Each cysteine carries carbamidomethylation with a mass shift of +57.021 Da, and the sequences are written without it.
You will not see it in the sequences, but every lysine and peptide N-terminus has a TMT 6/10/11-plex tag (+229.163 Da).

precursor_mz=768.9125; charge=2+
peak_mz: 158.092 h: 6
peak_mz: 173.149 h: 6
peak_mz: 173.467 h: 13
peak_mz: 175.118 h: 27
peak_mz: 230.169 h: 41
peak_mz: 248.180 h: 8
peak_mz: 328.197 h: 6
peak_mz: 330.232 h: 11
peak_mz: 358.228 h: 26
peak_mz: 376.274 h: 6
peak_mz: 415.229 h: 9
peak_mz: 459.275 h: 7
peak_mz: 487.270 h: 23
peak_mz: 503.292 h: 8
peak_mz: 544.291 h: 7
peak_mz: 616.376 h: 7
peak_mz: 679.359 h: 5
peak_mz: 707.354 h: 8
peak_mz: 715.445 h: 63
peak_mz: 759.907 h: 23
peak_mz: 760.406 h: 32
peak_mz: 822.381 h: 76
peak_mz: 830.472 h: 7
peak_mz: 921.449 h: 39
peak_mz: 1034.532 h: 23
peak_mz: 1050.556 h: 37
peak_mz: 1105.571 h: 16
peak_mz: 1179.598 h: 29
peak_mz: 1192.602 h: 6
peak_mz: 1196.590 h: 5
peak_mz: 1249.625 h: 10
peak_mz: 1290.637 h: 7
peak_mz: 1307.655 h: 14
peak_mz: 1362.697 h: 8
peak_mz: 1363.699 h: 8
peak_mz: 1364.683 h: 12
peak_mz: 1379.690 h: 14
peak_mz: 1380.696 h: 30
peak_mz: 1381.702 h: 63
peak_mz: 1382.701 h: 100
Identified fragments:
ion	m/z
y1	175.118
y5	503.292
y6	616.376
y7	715.445
y8	830.472
y10	1050.556
y11	1179.598
b1	358.228
b2	487.270
b3	544.291
b4	707.354
b5	822.381
b6	921.449
b7	1034.532
b8	1105.571
b9	1192.602
b10	1249.625
b11	1362.697
y1-NH3	158.092
y3-NH3	328.197
y4-NH3	415.229
a1	330.232
a2	459.275
a4	679.359
parent-H2O++	759.907
parent-NH3++	760.406
tag ion	230.169
b11 isotope	1363.699
Leading candidate: QEGYDVLASGLR
Assignment confidence: almost certain
Not ruled out: none in contention
Calculated monoisotopic mass: 1535.8147 Da | Precursor mass error: -2.7 ppm | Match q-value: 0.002 | Protein match: Cellobiose dehydrogenase-like protein (CTHT_0020370, G0S3B0) | Species: Chaetomium thermophilum | Specificity: one end was not made by the enzyme

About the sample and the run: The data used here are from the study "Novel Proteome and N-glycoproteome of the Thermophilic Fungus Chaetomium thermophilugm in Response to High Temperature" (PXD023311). The sample was sourced from Thermochaetoides thermophila. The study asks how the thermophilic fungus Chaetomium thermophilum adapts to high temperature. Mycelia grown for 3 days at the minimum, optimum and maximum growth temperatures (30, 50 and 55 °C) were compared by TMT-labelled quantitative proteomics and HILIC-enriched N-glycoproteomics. Sample details: strain: CGMCC 3.17990; material: mycelium; medium: CCM medium; time: 3 days growth; temperature: 30, 50 and 55 °C mixed in one TMT set; fraction: 17. The protein sample was treated with trypsin for digestion. Fragment spectra were generated by HCD and measured on Q Exactive Plus.